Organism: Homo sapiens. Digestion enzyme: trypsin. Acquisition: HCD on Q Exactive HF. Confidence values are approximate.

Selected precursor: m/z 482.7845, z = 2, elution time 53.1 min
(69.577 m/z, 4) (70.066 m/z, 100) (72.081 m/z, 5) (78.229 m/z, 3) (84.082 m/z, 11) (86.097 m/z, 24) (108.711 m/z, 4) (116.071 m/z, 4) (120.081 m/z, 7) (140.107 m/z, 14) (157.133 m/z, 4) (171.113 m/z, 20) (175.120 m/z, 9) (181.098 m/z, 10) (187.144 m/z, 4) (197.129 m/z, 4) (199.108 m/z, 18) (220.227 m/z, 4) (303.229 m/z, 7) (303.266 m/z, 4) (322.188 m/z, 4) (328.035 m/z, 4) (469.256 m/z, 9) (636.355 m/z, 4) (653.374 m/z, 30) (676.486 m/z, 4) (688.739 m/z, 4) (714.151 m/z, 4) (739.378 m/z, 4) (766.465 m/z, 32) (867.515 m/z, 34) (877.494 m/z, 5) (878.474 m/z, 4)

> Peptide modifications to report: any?
Yes; propionylation on K4.

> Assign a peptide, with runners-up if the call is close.
PTIK[Propionyl]FFR 0.90

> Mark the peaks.
ion	m/z
y1	175.120
y2	322.188
y3	469.256
y4	653.374
y5	766.465
y6	867.515
b2	199.108
y4-NH3	636.355
b2-H2O	181.098
a2	171.113
immonium P	70.066
immonium L/I	86.097
immonium F	120.081

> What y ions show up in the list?
y1, y2, y3, y4, y5 and y6.

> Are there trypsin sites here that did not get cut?
None present.

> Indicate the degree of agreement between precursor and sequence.
Calc. m/z 482.7844, error +0.3 ppm.